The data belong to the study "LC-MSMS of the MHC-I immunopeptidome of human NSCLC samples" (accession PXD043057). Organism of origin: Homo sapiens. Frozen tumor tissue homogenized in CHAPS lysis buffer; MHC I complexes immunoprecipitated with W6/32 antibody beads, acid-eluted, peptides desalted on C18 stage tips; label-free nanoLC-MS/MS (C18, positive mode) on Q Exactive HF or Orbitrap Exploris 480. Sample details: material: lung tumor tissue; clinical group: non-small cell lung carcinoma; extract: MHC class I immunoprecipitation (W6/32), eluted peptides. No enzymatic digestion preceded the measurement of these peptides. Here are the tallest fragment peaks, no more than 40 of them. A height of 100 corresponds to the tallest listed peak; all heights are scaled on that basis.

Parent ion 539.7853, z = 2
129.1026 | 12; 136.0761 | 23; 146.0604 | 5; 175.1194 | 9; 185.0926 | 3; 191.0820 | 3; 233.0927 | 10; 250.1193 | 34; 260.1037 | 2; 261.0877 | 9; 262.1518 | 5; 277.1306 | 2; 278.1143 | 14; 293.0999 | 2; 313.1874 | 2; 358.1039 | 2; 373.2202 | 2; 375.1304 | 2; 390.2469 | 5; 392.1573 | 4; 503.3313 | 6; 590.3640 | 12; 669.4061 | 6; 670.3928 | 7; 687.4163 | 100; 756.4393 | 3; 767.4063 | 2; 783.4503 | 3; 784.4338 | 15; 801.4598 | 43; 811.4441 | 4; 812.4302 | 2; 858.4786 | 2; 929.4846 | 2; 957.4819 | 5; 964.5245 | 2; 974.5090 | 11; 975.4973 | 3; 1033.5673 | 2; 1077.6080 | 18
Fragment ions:
y1 +R: 175.1194
y2 +S: 262.1518
y3 +K: 390.2469
y4 +L: 503.3313
y5 +S: 590.3640
y6 +P: 687.4163
y7 +N: 801.4598
y8 +Y: 964.5245
b2 +NY: 278.1143
b3 +N: 392.1573
y3-NH3: 373.2202
y6-H2O: 669.4061
y6-NH3: 670.3928
y7-H2O: 783.4503
y7-NH3: 784.4338
b2-H2O: 260.1037
b2-NH3: 261.0877
b3-NH3: 375.1304
a2: 250.1193
int(PS): 185.0926
Y immonium: 136.0761
Possible sequences:
* NYNPSLKSR [99%]
Chemical formula: C46H75N15O15; Error: -0.6 ppm; Explained intensity: 77%; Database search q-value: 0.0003; Measured neutral mass: 1077.556 Da; Order not shown by the fragments: none